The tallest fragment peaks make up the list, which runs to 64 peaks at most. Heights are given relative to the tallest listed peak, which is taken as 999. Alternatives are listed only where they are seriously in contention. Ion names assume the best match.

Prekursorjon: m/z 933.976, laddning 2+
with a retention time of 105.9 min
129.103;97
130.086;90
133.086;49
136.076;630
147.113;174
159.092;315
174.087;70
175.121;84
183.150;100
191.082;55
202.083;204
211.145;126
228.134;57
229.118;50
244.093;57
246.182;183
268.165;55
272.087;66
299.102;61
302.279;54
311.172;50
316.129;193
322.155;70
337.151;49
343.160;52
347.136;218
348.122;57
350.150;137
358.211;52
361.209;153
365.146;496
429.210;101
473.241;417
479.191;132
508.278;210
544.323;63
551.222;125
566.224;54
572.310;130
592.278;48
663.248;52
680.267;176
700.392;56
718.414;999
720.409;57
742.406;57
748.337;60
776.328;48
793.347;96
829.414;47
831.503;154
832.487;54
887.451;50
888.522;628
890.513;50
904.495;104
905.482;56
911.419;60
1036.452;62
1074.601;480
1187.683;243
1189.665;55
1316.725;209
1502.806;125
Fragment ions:
mz,ion
147.113,y1 +K
246.182,y2 +V
361.209,y3 +D
508.278,y4 +F
718.414,y6 +PL
831.503,y7 +L
888.522,y8 +G
1074.601,y9 +W
1187.683,y10 +L
1316.725,y11 +E
1502.806,y12 +W
202.083,b2 +NS
365.146,b3 +Y
551.222,b4 +W
680.267,b5 +E
793.347,b6 +L
1036.452,b8 +WG
129.103,y1-H2O
130.086,y1-NH3
347.136,b3-H2O
348.122,b3-NH3
663.248,b5-NH3
776.328,b6-NH3
174.087,a2
337.151,a3
183.150,internal-LP-CO
211.145,internal-LP
268.165,internal-GLP
316.129,internal-WE
322.155,internal-YW-CO
350.150,internal-YW
358.211,internal-PLF
429.210,internal-WEL
473.241,internal-PLFD
479.191,internal-YWE
566.224,internal-SYWE
572.310,internal-PLFDV
592.278,internal-YWEL
136.076,Y immonium
159.092,W immonium
Potential peptides:
- NSYWELWGLPLFDVK	99%
PTMs: none
Calculated monoisotopic mass: 1865.9352 Da
Matched intensity: 85%
Bond coverage: 12 of 14
Source protein: Ribulose bisphosphate carboxylase small subunit (rbcS, P24395)
Protein's organism: Ectocarpus siliculosus
Neutral mass: 1865.937 Da
Order not shown by the fragments: N1-S2, P10-L11

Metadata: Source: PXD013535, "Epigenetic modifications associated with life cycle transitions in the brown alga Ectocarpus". The biological material was derived from Ectocarpus siliculosus. Recorded for this sample: strain: Ec32; material: histones from isolated nuclei; extract: acid-extracted histones, SDS-PAGE gel band, protease digest. Proteolysis: trypsin. How were the spectra acquired? On Q Exactive HF-X, using HCD.